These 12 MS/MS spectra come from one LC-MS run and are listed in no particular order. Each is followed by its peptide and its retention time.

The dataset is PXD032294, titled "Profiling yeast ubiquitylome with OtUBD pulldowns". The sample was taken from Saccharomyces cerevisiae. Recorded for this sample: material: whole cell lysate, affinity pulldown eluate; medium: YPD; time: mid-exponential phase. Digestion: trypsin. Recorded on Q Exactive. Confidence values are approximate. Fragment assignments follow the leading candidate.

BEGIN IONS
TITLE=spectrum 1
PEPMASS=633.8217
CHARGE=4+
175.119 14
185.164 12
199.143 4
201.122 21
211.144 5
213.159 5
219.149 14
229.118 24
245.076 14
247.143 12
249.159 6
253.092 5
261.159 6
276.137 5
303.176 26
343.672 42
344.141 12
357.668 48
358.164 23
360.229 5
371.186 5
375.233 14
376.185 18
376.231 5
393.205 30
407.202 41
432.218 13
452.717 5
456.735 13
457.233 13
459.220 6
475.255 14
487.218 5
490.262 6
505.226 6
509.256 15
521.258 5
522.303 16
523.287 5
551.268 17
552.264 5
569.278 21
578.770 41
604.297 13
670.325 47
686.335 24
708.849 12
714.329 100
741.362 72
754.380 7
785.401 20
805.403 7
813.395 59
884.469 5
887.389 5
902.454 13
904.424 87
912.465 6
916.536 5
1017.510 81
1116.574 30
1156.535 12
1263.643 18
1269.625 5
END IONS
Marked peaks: 175.119 (y1), 303.176 (y2), 432.218 (y3), 569.278 (y4), 670.325 (y5), 741.362 (y6), 371.186 (y6²⁺), 904.424 (y7), 452.717 (y7²⁺), 1017.510 (y8), 509.256 (y8²⁺), 1116.574 (y9), 1263.643 (y10), 551.268 (b5), 276.137 (b5²⁺), 714.329 (b6), 357.668 (b6²⁺), 813.395 (b7), 407.202 (b7²⁺), 912.465 (b8), 456.735 (b8²⁺), 521.258 (b9²⁺), 1156.535 (b10), 578.770 (b10²⁺), 1269.625 (b11), 708.849 (b12²⁺), 887.389 (y7-NH3), 686.335 (a6), 785.401 (a7), 884.469 (a8), 185.164 (internal-VL-CO), 199.143 (internal-VV), 201.122 (internal-VE-CO), 213.159 (internal-VL), 219.149 (internal-FV-CO), 229.118 (internal-VE), 245.076 (internal-ED), 247.143 (internal-FV), 261.159 (internal-LF), 360.229 (internal-LFV), 376.185 (internal-DLF), 475.255 (internal-DLFV), 505.226 (internal-EDLF), 523.287 (internal-FVLY), 457.233 (b8²⁺ iso1)
What it could be: {"HREGAYVVEDLFVLYATHEQR": "confident, 99%"}
Elution time: 146.1 minutes

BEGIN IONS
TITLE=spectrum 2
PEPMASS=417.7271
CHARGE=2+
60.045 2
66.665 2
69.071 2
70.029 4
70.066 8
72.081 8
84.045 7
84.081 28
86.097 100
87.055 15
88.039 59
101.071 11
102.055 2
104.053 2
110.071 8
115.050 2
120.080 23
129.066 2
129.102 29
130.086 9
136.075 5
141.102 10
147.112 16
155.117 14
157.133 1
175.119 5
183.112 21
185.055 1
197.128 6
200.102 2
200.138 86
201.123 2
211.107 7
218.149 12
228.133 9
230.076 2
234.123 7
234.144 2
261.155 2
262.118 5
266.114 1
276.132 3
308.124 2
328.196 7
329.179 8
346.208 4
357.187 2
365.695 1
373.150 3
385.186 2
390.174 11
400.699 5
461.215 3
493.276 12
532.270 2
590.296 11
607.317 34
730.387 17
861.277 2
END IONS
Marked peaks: 147.112 (y1), 218.149 (y2), 346.208 (y3), 493.276 (y4), 607.317 (y5), 228.133 (b2), 129.102 (y1-H2O), 130.086 (y1-NH3), 201.123 (y2-NH3), 328.196 (y3-H2O), 329.179 (y3-NH3), 590.296 (y5-NH3), 211.107 (b2-NH3), 87.055 (a1), 200.138 (a2), 200.102 (internal-QA), 234.123 (internal-NF-CO), 262.118 (internal-NF), 276.132 (internal-FQ), 390.174 (internal-NFQ), 461.215 (internal-NFQA), 84.045 (immonium Q-NH3), 84.081 (immonium K-NH3), 86.097 (immonium L/I), 101.071 (immonium Q), 120.080 (immonium F)
What it could be: {"NINFQAK": "confident, 99%"}
Elution time: 48.5 minutes

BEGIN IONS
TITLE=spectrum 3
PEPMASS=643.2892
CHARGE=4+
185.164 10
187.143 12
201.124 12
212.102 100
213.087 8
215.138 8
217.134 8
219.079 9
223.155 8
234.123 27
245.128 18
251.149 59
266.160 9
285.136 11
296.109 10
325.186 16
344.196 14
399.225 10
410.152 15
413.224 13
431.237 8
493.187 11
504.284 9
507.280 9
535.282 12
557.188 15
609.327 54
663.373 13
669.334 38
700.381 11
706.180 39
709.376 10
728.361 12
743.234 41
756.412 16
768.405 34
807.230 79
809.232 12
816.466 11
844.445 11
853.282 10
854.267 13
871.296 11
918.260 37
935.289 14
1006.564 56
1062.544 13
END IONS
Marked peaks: 296.109 (y2), 410.152 (y3), 557.188 (y4), 706.180 (y5), 807.230 (y6), 935.289 (y7), 251.149 (b2), 535.282 (b4), 663.373 (b5), 1006.564 (b8), 609.327 (b10²⁺), 493.187 (y4-CH4SO), 743.234 (y6-CH4SO), 871.296 (y7-CH4SO), 918.260 (y7-NH3), 700.381 (b12-H2O²⁺), 223.155 (a2), 507.280 (a4), 201.124 (internal-IS), 212.102 (internal-PN), 217.134 (internal-PF-CO), 219.079 (internal-SM), 245.128 (internal-PF), 266.160 (internal-HK), 285.136 (internal-HF), 325.186 (internal-PNI), 344.196 (internal-PFV)
What it could be: {"IHFHKPFVPNISSMQTC(+45.99)M(+15.99)NC(+45.99)K": "confident, 99%"}
Elution time: 116.8 minutes

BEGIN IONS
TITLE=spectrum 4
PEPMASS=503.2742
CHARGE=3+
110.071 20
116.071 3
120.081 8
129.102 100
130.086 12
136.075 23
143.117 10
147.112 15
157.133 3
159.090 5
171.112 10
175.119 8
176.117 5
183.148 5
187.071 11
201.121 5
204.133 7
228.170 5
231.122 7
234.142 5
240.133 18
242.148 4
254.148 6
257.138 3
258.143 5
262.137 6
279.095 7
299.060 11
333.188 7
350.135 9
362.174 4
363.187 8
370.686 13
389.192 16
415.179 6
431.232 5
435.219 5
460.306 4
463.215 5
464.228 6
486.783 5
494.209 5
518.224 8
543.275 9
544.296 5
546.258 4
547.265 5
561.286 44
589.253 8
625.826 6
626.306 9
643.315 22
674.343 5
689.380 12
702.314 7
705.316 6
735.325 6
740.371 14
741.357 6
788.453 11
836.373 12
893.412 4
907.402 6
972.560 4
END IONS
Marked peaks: 147.112 (y1), 262.137 (y2), 363.187 (y3), 464.228 (y4), 561.286 (y5), 689.380 (y6), 788.453 (y7), 972.560 (y9), 486.783 (y9²⁺), 544.296 (y10²⁺), 625.826 (y11²⁺), 258.143 (b2), 129.102 (y1-H2O), 130.086 (y1-NH3), 543.275 (y5-H2O), 240.133 (b2-H2O), 518.224 (b4-H2O), 589.253 (b5-H2O), 350.135 (internal-YDA), 415.179 (internal-PTTD), 463.215 (internal-YDAI), 136.075 (immonium Y)
What it could be: {"EKYDAIVKPTTDK": "fairly confident, 90%"}
Elution time: 46.0 minutes

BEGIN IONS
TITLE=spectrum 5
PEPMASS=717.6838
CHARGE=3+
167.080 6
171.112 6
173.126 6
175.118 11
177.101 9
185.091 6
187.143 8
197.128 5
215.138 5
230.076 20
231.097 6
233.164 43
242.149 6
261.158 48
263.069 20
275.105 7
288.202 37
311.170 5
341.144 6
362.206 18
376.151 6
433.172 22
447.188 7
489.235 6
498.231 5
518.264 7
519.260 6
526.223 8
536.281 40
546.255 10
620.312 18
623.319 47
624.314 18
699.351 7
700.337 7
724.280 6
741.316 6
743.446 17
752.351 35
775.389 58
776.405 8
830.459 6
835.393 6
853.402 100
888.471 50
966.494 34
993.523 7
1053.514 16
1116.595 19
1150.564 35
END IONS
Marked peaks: 175.118 (y1), 536.281 (y4), 623.319 (y5), 752.351 (y6), 853.402 (y7), 966.494 (y8), 1053.514 (y9), 1150.564 (y10), 261.158 (b2), 362.206 (b3), 518.264 (y4-H2O), 519.260 (y4-NH3), 835.393 (y7-H2O), 233.164 (a2), 167.080 (internal-PS-H2O), 185.091 (internal-PS), 187.143 (internal-LT-CO), 197.128 (internal-LT-H2O), 215.138 (internal-LT), 231.097 (internal-TE), 341.144 (internal-PEN), 526.223 (internal-PENAN)
What it could be: {"FLTPENANNPSITESPYTR": "confident, 99%"}
Elution time: 97.5 minutes

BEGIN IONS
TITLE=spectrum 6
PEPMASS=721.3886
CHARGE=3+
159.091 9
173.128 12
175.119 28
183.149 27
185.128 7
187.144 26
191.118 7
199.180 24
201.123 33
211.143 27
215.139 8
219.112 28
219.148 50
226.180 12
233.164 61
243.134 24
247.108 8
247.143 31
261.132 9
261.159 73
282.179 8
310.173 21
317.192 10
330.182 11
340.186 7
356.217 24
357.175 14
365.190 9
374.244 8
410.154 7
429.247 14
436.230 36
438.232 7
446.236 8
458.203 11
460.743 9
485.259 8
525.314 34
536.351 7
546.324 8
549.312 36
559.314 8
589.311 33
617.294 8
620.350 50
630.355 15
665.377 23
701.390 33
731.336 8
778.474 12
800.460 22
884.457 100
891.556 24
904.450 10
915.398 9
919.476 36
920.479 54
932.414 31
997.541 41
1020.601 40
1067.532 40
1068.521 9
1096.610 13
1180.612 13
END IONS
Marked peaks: 310.173 (y2), 536.351 (y4), 665.377 (y5), 778.474 (y6), 891.556 (y7), 1020.601 (y8), 357.175 (b3), 617.294 (b5), 731.336 (b6), 932.414 (b8), 915.398 (b8-NH3), 201.123 (a2)
What it could be: {"IDQLM(+15.99)NSNPLEIIELIYK": "confident, 99%"}
Elution time: 167.4 minutes

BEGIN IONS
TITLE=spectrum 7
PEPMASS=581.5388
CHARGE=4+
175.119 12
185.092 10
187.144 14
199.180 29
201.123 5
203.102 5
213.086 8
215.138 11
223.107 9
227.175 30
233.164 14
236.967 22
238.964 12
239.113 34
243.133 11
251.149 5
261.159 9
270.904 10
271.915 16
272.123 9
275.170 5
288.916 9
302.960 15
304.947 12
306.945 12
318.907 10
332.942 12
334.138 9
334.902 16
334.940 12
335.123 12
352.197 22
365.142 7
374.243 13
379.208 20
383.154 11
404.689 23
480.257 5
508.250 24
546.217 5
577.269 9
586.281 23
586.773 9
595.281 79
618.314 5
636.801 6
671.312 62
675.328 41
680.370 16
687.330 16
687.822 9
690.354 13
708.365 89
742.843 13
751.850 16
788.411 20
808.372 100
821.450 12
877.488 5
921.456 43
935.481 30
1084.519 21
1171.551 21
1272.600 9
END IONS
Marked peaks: 175.119 (y1), 379.208 (y3), 508.250 (y4), 671.312 (y5), 808.372 (y6), 404.689 (y6²⁺), 921.456 (y7), 1084.519 (y8), 1171.551 (y9), 586.281 (y9²⁺), 1272.600 (y10), 636.801 (y10²⁺), 687.330 (y11²⁺), 751.850 (y12²⁺), 239.113 (b2), 352.197 (b3), 480.257 (b4), 595.281 (b5), 708.365 (b6), 821.450 (b7), 742.843 (y12-H2O²⁺), 577.269 (b5-H2O), 690.354 (b6-H2O), 680.370 (a6), 185.092 (internal-TT-H2O), 199.180 (internal-LI-CO), 203.102 (internal-TT), 215.138 (internal-IE-CO), 227.175 (internal-LI), 243.133 (internal-IE), 251.149 (internal-HL), 334.138 (internal-EGF)
What it could be: {"THLQDLIETTSYIHYEGFR": "confident, 99%"}
Elution time: 137.1 minutes

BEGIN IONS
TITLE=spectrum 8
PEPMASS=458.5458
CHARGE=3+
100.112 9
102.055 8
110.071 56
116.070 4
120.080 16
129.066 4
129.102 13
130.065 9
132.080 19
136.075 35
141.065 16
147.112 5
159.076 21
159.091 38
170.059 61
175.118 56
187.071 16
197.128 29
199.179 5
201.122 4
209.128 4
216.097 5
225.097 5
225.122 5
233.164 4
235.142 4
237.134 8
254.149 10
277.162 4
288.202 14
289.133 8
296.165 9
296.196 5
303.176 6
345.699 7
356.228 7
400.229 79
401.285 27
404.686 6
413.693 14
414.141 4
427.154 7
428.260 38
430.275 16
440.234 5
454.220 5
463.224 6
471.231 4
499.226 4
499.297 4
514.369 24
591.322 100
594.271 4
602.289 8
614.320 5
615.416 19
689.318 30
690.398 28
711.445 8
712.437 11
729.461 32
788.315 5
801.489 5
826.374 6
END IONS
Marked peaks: 175.118 (y1), 303.176 (y2), 400.229 (y3), 602.289 (y5), 689.318 (y6), 826.374 (y7), 413.693 (y7²⁺), 463.224 (y8²⁺), 594.271 (y10²⁺), 404.686 (y7-H2O²⁺), 454.220 (y8-H2O²⁺), 427.154 (internal-HSSD), 499.226 (internal-FDVH), 110.071 (immonium H), 120.080 (immonium F), 159.091 (immonium W)
What it could be: {"WFDVHSSDPQR": "confident, 99%"}
Elution time: 68.2 minutes

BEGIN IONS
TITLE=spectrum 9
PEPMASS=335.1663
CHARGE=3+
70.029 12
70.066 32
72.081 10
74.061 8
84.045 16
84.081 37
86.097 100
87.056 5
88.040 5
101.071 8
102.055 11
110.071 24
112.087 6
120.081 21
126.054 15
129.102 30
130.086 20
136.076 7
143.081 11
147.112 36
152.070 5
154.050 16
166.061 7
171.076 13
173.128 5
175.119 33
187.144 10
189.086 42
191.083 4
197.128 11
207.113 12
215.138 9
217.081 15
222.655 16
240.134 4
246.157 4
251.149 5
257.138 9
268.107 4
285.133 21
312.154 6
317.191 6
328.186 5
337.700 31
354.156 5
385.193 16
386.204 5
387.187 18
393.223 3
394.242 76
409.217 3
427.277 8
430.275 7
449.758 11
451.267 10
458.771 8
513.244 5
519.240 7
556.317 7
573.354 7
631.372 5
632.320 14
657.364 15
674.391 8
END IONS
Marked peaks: 147.112 (y1), 74.061 (y1²⁺), 519.240 (y4), 632.320 (y5), 385.193 (y6²⁺), 129.102 (y1-H2O), 130.086 (y1-NH3), 386.204 (y3-H2O), 387.187 (y3-NH3), 354.156 (b3-H2O), 207.113 (a2), 513.244 (internal-FHLD), 84.045 (immonium E-H2O), 84.081 (immonium K-NH3), 86.097 (immonium L/I), 88.040 (immonium D), 101.071 (immonium Q), 102.055 (immonium E), 110.071 (immonium H), 120.081 (immonium F)
What it could be: {"SFHLDQEK": "confident, 99%"}
Elution time: 44.0 minutes

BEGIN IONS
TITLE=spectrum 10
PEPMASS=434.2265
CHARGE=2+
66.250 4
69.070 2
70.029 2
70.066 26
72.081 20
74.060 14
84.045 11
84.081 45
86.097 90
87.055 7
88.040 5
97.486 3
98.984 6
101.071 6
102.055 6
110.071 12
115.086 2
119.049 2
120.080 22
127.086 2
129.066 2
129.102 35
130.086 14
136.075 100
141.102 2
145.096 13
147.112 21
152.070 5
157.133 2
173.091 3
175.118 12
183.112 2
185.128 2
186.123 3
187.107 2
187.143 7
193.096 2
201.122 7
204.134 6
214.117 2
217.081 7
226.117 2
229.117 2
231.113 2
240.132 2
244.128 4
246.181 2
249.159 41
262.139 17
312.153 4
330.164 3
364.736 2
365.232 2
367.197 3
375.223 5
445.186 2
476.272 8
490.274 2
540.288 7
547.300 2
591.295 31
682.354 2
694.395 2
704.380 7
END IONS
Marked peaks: 147.112 (y1), 262.139 (y2), 375.223 (y3), 476.272 (y4), 591.295 (y5), 704.380 (y6), 129.102 (y1-H2O), 130.086 (y1-NH3), 244.128 (y2-H2O), 249.159 (a2), 201.122 (internal-ID-CO), 217.081 (internal-DT), 229.117 (internal-ID), 312.153 (internal-IDT-H2O), 330.164 (internal-IDT), 74.060 (immonium T), 84.081 (immonium K-NH3), 86.097 (immonium L/I), 88.040 (immonium D), 136.075 (immonium Y)
What it could be: {"YIDTIDK": "confident, 99%"}
Elution time: 46.1 minutes

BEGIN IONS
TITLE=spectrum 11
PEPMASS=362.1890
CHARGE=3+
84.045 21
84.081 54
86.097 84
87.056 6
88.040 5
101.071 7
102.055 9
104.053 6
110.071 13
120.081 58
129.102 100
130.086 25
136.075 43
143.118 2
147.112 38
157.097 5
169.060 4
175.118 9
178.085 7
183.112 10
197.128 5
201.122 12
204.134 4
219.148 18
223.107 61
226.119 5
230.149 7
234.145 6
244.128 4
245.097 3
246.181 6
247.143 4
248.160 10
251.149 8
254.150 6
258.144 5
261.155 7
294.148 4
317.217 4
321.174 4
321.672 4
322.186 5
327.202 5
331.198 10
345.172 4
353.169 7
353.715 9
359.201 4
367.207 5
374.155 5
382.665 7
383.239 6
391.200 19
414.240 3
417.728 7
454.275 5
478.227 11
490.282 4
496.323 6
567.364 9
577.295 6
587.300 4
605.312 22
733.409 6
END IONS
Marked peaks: 147.112 (y1), 248.160 (y2), 490.282 (y4), 605.312 (y5), 733.409 (y6), 367.207 (y6²⁺), 417.728 (y7²⁺), 129.102 (y1-H2O), 130.086 (y1-NH3), 230.149 (y2-H2O), 587.300 (y5-H2O), 223.107 (a2), 84.045 (immonium E-H2O), 84.081 (immonium K-NH3), 86.097 (immonium L/I), 88.040 (immonium D), 102.055 (immonium E), 136.075 (immonium Y)
What it could be: {"SYTKDELTK": "confident, 99%"}
Elution time: 33.1 minutes

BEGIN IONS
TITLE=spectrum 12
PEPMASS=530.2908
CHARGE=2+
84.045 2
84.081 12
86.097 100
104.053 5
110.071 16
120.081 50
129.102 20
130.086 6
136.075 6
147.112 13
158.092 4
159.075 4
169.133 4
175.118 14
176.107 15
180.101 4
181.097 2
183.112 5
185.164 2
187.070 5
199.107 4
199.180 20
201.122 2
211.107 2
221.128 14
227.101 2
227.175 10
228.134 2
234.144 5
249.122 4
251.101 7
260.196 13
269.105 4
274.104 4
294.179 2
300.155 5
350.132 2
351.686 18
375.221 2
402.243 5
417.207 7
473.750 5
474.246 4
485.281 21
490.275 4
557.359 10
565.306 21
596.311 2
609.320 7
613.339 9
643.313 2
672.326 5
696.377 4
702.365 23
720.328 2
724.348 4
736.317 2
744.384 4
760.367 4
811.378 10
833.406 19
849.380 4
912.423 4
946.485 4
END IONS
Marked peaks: 175.118 (y1), 402.243 (y3), 565.306 (y4), 702.365 (y5), 351.686 (y5²⁺), 833.406 (y6), 417.207 (y6²⁺), 946.485 (y7), 473.750 (y7²⁺), 227.175 (b2), 158.092 (y1-NH3), 199.180 (a2), 228.134 (internal-QV), 269.105 (internal-MH), 84.045 (immonium Q-NH3), 86.097 (immonium L/I), 104.053 (immonium M), 110.071 (immonium H), 136.075 (immonium Y)
What it could be: {"LLMHYQVR": "confident, 99%"}
Likely co-fragmented peptide: FTSDAYDLK, charge 2, m/z 530.25; its peaks: 147.112 (y1), 249.122 (b2), 260.196 (y2), 375.221 (y3), 609.320 (y5), 724.348 (y6), 811.378 (y7), 912.423 (y8)
Elution time: 64.3 minutes